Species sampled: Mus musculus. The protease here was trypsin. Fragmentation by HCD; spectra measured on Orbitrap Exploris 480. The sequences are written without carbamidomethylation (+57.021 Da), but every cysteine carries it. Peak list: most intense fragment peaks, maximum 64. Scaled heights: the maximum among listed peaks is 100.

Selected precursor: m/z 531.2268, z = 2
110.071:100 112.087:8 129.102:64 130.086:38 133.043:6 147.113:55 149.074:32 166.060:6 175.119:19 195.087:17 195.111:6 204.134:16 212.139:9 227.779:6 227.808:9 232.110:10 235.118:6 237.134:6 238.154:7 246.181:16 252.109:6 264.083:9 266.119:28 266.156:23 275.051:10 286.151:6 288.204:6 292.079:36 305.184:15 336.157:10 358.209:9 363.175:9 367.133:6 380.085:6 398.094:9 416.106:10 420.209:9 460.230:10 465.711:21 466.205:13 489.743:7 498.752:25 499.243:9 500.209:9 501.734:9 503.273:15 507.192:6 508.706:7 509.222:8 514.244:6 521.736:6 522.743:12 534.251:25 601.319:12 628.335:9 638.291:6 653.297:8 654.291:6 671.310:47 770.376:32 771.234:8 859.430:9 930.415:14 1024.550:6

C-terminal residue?
K (lysine).

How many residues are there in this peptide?
The peptide has 9 residues.

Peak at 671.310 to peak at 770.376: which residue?
Measured gap 99.066 versus residue mass 99.068: a match to valine (V).

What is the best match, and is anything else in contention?
- MCVHNDGTK (99%)

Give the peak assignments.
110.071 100 imm. H
112.087 8 ?
129.102 64 y1-H2O+
130.086 38 y1-NH3+
133.043 6 imm. C(cam)
147.113 55 y1+
149.074 32 ?
166.060 6 ?
175.119 19 ?
195.087 17 ?
195.111 6 ?
204.134 16 ?
212.139 9 ?
227.779 6 ?
227.808 9 ?
232.110 10 ?
235.118 6 ?
237.134 6 internal VH
238.154 7 ?
246.181 16 ?
252.109 6 internal HN
264.083 9 a2+
266.119 28 ?
266.156 23 ?
275.051 10 ?
286.151 6 ?
288.204 6 ?
292.079 36 b2+
305.184 15 y3+
336.157 10 y6++
358.209 9 ?
363.175 9 ?
367.133 6 internal HND
380.085 6 ?
398.094 9 ?
416.106 10 ?
420.209 9 y4+
460.230 10 ?
465.711 21 y8++
466.205 13 internal VHND
489.743 7 ?
498.752 25 ?
499.243 9 ?
500.209 9 ?
501.734 9 ?
503.273 15 ?
507.192 6 ?
508.706 7 ?
509.222 8 ?
514.244 6 ?
521.736 6 ?
522.743 12 ?
534.251 25 y5+
601.319 12 ?
628.335 9 ?
638.291 6 ?
653.297 8 y6-H2O+
654.291 6 y6-NH3+
671.310 47 y6+
770.376 32 y7+
771.234 8 ?
859.430 9 ?
930.415 14 y8+
1024.550 6 ?